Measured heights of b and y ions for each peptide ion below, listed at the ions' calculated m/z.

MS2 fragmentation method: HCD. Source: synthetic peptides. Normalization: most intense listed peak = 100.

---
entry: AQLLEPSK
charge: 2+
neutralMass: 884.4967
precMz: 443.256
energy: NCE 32
productMz: [331.198, 686.408, 200.103, 147.113, 573.324, 313.187, 460.240, 234.145, 555.314, 426.271, 814.467, 407.737]
intensity: [100, 86, 78, 35, 27, 22, 13, 8, 3, 2, 2, 1]
ion: ["y3", "y6", "b2", "y1", "y5", "b3", "y4", "y2", "b5", "b4", "y7", "y7^2"]

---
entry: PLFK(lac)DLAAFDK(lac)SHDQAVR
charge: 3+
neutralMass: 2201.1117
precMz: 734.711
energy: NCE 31
productMz: [211.144, 673.328, 996.495, 175.119, 812.401, 822.902, 473.283, 708.847, 588.310, 1274.612, 1127.544, 725.369, 922.961, 358.213, 765.389, 506.762, 558.329, 1012.517, 429.242, 1345.650, 1416.687, 637.810, 363.188, 857.477, 345.224, 564.276, 406.704, 928.514, 786.440, 274.187, 1053.037, 1644.798, 1014.507, 1190.609, 337.181, 1075.582, 964.973, 1529.771, 1390.725, 807.912, 929.455, 739.382, 393.723]
intensity: [100, 56, 47, 46, 45, 43, 36, 35, 33, 33, 31, 30, 28, 27, 22, 22, 21, 21, 20, 19, 19, 18, 16, 12, 11, 11, 10, 9, 9, 8, 7, 6, 3, 3, 2, 2, 2, 1, 1, 1, 1, 1, 1]
ion: ["b2", "y11^2", "y16^2", "y1", "y7", "y14^2", "y4", "y12^2", "y5", "y10", "y9", "y6", "y15^2", "b3", "y13^2", "y8^2", "b4", "y8", "b7^2", "y11", "y12", "y10^2", "y6^2", "b7", "y3", "y9^2", "y7^2", "b8", "b6", "y2", "y17^2", "y14", "b17^2", "b10", "b5^2", "b9", "b16^2", "y13", "b11", "b13^2", "b15^2", "b12^2", "b6^2"]

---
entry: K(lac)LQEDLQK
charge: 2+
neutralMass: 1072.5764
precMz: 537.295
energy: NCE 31
productMz: [760.384, 147.113, 314.207, 873.468, 632.325, 503.282, 442.266, 275.171, 686.336, 388.255, 571.309, 380.695, 464.243, 400.213]
intensity: [100, 42, 34, 32, 31, 23, 20, 17, 15, 14, 6, 6, 5, 3]
ion: ["y6", "y1", "b2", "y7", "y5", "y4", "b3", "y2", "b5", "y3", "b4", "y6^2", "b7^2", "b6^2"]

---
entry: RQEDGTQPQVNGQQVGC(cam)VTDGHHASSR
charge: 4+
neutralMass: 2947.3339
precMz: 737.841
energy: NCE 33
productMz: [815.364, 642.281, 1283.555, 905.406, 751.359, 691.815, 1067.496, 848.384, 967.434, 954.940, 687.306, 712.000, 557.279, 529.237, 1040.476, 1382.623, 755.844, 420.220, 349.183, 586.258, 866.386, 175.119, 1226.533, 1066.502, 376.183, 613.770, 1139.544, 788.368, 570.276, 484.221, 414.210, 262.151, 896.404, 533.755, 867.393, 344.156, 285.167, 783.866, 1253.587]
intensity: [100, 29, 29, 26, 23, 20, 19, 19, 19, 18, 18, 17, 16, 15, 14, 11, 11, 10, 10, 9, 8, 8, 8, 7, 6, 6, 5, 5, 4, 4, 4, 4, 4, 3, 3, 3, 3, 3, 3]
ion: ["b7", "y12^2", "y12", "y17^2", "y7", "y13^2", "y20^2", "y16^2", "y9", "y18^2", "b6", "y20^3", "y5", "b4", "b9", "y13", "y14^2", "y4", "y3", "b5", "y8", "y1", "y11", "y10", "y7^2", "y11^2", "b10", "y22^3", "b10^2", "y9^2", "b3", "y2", "b25^3", "y10^2", "b24^3", "b6^2", "b2", "b14^2", "b11"]

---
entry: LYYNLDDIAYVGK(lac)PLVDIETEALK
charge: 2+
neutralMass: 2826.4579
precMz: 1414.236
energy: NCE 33
productMz: [1583.889, 1227.683, 1400.673, 918.478, 803.451, 277.155, 561.324, 690.367, 1484.821, 554.261, 1817.990, 897.399, 440.218, 147.113, 260.197]
intensity: [100, 95, 36, 34, 33, 31, 26, 25, 24, 19, 18, 18, 17, 16, 13]
ion: ["y14", "y11", "b12", "y8", "y7", "b2", "y5", "y6", "y13", "b4", "y16", "b7", "b3", "y1", "y2"]